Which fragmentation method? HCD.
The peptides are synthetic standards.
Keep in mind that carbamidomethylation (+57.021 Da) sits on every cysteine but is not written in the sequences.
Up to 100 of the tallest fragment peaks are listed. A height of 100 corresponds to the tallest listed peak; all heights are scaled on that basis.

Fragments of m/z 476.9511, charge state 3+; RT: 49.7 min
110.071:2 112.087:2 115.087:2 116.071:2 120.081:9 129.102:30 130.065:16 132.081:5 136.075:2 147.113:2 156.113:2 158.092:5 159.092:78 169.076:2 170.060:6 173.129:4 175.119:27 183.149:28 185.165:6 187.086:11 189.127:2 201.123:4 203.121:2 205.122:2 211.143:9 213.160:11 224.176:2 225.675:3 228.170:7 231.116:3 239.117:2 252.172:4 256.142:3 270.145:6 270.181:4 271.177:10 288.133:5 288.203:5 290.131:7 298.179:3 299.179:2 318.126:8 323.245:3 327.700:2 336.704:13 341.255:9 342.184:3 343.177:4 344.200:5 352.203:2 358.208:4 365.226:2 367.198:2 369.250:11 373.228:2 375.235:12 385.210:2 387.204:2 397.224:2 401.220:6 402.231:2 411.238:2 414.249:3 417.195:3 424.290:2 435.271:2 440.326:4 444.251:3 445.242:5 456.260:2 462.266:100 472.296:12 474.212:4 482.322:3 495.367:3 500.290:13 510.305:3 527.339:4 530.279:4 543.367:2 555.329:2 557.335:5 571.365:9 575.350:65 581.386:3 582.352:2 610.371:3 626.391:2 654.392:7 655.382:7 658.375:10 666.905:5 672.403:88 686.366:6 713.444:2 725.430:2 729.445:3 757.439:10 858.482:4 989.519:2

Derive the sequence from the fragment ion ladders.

Precursor m/z 476.9511 at 3+ works out to 1427.831 Da neutral mass.

The y series goes from the C-terminus, and its starting value is water plus a proton (19.018):
y1 175.119: +156.101 = R
y2 288.203: +113.084 = L/I
y3 375.235: +87.032 = S
y4 462.266: +87.031 = S
y5 575.350: +113.084 = L/I
y6 672.403: +97.053 = P
y7 858.482: +186.079 = W
y8 989.519: +131.037 = M
From the final y ion to the whole peptide (MH+): 439.32 = a gap that this step does not resolve

Reading the b ions from the N-terminus, with a proton (1.007) as the start:
b2 228.170: +227.163 = a gap that could be K + V
b3 341.255: +113.085 = L/I
b4 440.326: +99.071 = V
b5 571.365: +131.039 = M
b6 757.439: +186.074 = W

These steps get as far as [gap 227.163]LVMWPLSSLR, leaving the gaps open. L is written for L/I.

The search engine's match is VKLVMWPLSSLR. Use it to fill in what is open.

VK accounts for the 227.163 gap (calc. 227.163).
Whole peptide: calculated 1427.832 Da, measured 1427.831.

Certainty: firm
Fragment annotation: [(462.266, "y4+"), (672.403, "y6+"), (159.092, "Imm-W"), (575.350, "y5+"), (175.119, "y1+"), (336.704, "y6++"), (375.235, "y3+"), (472.296, "int(KLVM)"), (213.160, "int(LV)"), (757.439, "b6+"), (271.177, "y2-NH3+"), (211.143, "b2-NH3+"), (571.365, "b5+"), (341.255, "b3+"), (318.126, "int(MW)"), (228.170, "b2+"), (654.392, "y6-H2O+"), (655.382, "y6-NH3+"), (290.131, "int(MW-CO)"), (185.165, "int(LV-CO)"), (344.200, "int(LVM)"), (158.092, "y1-NH3+"), (557.335, "y5-H2O+"), (288.203, "y2+"), (445.242, "y4-NH3+"), (440.326, "b4+"), (530.279, "int(LVMW)"), (201.123, "int(LS)"), (173.129, "int(LS-CO)"), (358.208, "y3-NH3+"), (858.482, "y7+"), (729.445, "a6+"), (323.245, "b3-H2O+"), (417.195, "int(VMW)"), (231.116, "int(VM)"), (397.224, "int(WPL)"), (989.519, "y8+"), (112.087, "Imm-R-NH3"), (203.121, "int(VM-CO)"), (327.700, "y6-H2O++"), (385.210, "int(PLSS)"), (543.367, "a5+")]